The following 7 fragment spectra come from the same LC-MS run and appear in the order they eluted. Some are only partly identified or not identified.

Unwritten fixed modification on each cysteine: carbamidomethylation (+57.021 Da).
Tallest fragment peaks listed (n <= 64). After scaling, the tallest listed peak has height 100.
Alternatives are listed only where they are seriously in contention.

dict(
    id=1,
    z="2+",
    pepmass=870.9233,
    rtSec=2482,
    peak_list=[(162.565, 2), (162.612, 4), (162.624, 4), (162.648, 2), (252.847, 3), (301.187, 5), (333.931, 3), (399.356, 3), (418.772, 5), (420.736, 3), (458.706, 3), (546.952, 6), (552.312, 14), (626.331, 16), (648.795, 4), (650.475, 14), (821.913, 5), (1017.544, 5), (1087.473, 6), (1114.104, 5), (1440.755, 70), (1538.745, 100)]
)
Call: TTPPTQKPPS(+79.97)PPMPGK, 55%; else anything else, 45%
Fragment annotation:
  301.187 y3
  626.331 y6
  1538.745 y14
  1440.755 y14-H3PO4
  1017.544 b10-H3PO4
  552.312 int PPTQK

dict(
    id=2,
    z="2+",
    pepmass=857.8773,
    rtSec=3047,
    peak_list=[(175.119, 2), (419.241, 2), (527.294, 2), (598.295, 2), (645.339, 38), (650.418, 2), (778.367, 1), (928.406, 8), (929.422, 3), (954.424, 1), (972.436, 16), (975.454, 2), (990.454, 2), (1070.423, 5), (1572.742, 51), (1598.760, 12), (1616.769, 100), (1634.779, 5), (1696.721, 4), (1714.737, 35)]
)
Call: SRLTS(+79.97)DNTDPEIMR, 50%; else S(+79.97)RLTSDNTDPEIMR, 25%; else SRLT(+79.97)SDNTDPEIMR, 10%
Fragment annotation for the first candidate:
  175.119 y1
  419.241 y3
  645.339 y5
  975.454 y8
  1070.423 b9
  527.294 b5-H3PO4
  972.436 b9-H3PO4
  1714.737 p

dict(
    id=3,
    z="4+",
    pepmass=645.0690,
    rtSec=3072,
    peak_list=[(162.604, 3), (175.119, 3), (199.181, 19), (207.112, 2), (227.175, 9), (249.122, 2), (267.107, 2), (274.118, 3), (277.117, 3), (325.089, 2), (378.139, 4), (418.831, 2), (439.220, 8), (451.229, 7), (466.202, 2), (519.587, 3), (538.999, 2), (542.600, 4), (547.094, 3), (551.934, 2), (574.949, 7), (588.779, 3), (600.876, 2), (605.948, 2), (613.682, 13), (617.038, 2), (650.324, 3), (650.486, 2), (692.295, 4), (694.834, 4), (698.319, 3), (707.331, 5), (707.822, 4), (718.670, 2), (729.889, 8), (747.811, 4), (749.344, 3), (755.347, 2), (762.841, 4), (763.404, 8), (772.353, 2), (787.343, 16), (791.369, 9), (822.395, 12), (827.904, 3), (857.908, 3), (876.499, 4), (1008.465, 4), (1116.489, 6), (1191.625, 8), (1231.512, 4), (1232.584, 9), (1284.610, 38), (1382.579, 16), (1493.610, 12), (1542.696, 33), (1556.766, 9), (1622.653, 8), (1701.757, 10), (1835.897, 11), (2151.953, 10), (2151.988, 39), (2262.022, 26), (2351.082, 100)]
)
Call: LLAQHEAIKNEVDNYREDYEK, 90%
Share of listed intensity explained: 48%; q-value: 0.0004
Fragment annotation:
  439.220 y3
  1116.489 y8
  1231.512 y9
  787.343 y12²⁺
  1701.757 y13
  2151.988 y17
  2351.082 y19
  1232.584 y20²⁺
  227.175 b2
  763.404 b7
  876.499 b8
  2262.022 y18-H2O
  199.181 a2
  267.107 int HE
  451.229 int HEAI
  466.202 int AQHE

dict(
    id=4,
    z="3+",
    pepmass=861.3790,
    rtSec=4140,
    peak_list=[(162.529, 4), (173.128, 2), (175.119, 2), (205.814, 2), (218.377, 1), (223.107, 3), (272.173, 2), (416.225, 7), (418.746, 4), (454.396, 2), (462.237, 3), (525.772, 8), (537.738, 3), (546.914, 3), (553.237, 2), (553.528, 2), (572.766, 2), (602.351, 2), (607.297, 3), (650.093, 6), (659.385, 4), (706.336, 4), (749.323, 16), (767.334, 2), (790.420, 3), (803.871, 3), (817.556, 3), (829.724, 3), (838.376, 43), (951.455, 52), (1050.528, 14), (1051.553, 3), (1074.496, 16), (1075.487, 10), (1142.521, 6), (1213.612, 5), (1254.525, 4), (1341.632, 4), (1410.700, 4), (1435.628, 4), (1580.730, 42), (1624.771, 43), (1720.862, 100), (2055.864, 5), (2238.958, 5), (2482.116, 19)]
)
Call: ARTDHGAEIVYQS(+79.97)PDISMDGSPR, 90%
Share of listed intensity explained: 37%; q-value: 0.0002
Fragment annotation:
  175.119 y1
  272.173 y2
  416.225 y4
  749.323 y7
  1074.496 y10
  537.738 y10²⁺
  838.376 b8
  951.455 b9
  1050.528 b10
  525.772 b10²⁺
  1213.612 b11
  607.297 b11²⁺
  1341.632 b12
  1410.700 b13-H3PO4

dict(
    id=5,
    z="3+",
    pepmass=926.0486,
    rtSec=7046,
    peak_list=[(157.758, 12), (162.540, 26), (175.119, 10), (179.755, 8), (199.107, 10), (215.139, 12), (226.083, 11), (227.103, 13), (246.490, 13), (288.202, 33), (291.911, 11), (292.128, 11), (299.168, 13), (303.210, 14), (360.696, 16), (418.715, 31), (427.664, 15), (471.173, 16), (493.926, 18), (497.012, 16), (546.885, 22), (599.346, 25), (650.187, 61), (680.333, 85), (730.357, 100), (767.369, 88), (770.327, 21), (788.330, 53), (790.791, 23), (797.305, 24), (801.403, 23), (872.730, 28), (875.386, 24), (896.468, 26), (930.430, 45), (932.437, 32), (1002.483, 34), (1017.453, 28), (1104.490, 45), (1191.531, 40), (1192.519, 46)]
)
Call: RGS(+79.97)FDATGSGFSMGFSSSYSPTSYGR, 45%; else RGSFDATGSGFS(+79.97)MGFSSSYSPTSYGR, 15%; else RGSFDATGS(+79.97)GFSMGFSSSYSPTSYGR, 15%; else RGSFDAT(+79.97)GSGFSMGFSSSYSPTSYGR, 15%
Fragment annotation for the first candidate:
  175.119 y1
  680.333 y6
  767.369 y7
  930.430 y8
  1017.453 y9
  1104.490 y10
  1191.531 y11
  797.305 b7-H2O
  427.664 b8-H2O²⁺
  471.173 b9-H2O²⁺
  292.128 int SGF

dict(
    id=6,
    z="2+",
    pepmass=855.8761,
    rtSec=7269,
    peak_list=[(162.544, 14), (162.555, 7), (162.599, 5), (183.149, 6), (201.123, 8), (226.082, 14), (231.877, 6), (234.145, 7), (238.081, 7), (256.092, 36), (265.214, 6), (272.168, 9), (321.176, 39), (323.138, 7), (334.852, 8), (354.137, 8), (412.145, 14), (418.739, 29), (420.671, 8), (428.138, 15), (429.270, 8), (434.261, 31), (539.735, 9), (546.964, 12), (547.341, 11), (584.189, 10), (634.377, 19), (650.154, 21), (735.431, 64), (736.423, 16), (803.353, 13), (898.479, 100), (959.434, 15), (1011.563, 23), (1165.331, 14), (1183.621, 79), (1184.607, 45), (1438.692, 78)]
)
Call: SSS(+79.97)GEGDLYTSLLSSK, 40%; else S(+79.97)SSGEGDLYTSLLSSK, 30%; else SS(+79.97)SGEGDLYTSLLSSK, 30%
Fragment annotation for the first candidate:
  234.145 y2
  321.176 y3
  434.261 y4
  547.341 y5
  634.377 y6
  735.431 y7
  898.479 y8
  1011.563 y9
  1183.621 y11
  1438.692 y14-H3PO4
  803.353 y15-H2O²⁺
  201.123 int SL

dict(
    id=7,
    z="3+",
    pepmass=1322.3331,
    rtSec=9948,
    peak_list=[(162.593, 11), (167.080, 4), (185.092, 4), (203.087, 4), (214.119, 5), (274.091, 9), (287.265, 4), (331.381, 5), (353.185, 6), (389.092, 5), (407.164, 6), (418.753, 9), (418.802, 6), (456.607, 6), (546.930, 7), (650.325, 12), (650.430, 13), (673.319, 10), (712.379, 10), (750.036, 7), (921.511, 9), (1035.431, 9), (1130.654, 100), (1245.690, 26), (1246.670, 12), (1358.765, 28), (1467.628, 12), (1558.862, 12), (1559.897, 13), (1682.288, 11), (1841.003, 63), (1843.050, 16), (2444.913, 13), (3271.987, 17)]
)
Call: KQDSDVSLS(+79.97)PSDQSAVNVSVPSVSLLDPIVQQFAVTK, 30%; else KQDSDVSLSPSDQSAVNVS(+79.97)VPSVSLLDPIVQQFAVTK, 10%; else KQDSDVS(+79.97)LSPSDQSAVNVSVPSVSLLDPIVQQFAVTK, 5%; else KQDSDVSLSPSDQS(+79.97)AVNVSVPSVSLLDPIVQQFAVTK, 5%; else anything else, 50%
Fragment annotation for the first candidate:
  1130.654 y10
  1245.690 y11
  1358.765 y12
  1558.862 y14
  921.511 y17²⁺
  673.319 b6
  1467.628 b13
  167.080 int PS-H2O
  185.092 int PS
  214.119 int VN

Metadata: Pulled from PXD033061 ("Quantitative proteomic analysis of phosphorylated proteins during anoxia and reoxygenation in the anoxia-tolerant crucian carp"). The sample was taken from Carassius carassius. Experimental condition: material: brain; extract: phosphopeptides (TiO2 enrichment). Enzymatic digestion was performed using trypsin. Measured on Q Exactive.